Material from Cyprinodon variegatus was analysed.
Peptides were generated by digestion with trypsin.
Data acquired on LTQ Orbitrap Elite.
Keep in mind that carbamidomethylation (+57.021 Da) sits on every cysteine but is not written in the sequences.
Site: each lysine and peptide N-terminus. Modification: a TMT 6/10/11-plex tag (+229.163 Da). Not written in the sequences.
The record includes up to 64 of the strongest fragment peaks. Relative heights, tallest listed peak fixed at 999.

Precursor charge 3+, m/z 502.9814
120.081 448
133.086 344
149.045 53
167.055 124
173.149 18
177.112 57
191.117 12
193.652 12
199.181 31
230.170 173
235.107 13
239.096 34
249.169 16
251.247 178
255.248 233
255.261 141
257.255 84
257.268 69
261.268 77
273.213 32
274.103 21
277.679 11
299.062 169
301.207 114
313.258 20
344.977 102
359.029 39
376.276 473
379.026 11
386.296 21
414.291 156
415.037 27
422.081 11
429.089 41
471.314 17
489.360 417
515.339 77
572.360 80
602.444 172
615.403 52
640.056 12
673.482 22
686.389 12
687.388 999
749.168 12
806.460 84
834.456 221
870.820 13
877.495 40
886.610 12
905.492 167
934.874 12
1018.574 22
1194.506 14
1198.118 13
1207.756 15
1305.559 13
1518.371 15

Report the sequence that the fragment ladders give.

Since the precursor at m/z 502.9814 has charge 3+, its neutral mass is 1505.922 Da.

y ladder from the C-terminus, baseline water + proton = 19.018:
y1 376.276: +357.258 = K(+229.16)
y2 489.360: +113.084 = L/I
y3 602.444: +113.084 = L/I
y4 673.482: +71.038 = A
What is left from the last y ion to MH+: 833.45 = an unassigned stretch

b ions in order from the N-terminus, measured from a proton (1.007):
b1 301.207: +300.200 = A with the terminal +229.16
b2 414.291: +113.084 = L/I
b3 515.339: +101.048 = T
b4 572.360: +57.021 = G
b5 687.388: +115.028 = D
b6 834.456: +147.068 = F
b7 905.492: +71.036 = A
b8 1018.574: +113.082 = L/I
From the final b ion to the whole peptide (MH+ minus water): 470.35 = a gap that fits K(+229.16) + L/I (order open)

For the matched peptide, AITGDFALIK, the calculated mass is 1505.922 Da. Note that the steps do not separate L from I.

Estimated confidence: 0.99
Peaks accounted for:
120.08  Imm-F
230.17  intact tag
273.21  a1
274.10  int. TGD
301.21  b1
376.28  y1
386.30  a2
414.29  b2
489.36  y2
515.34  b3
572.36  b4
602.44  y3
673.48  y4
687.39  b5
806.46  a6
834.46  b6
877.50  a7
905.49  b7
1018.57  b8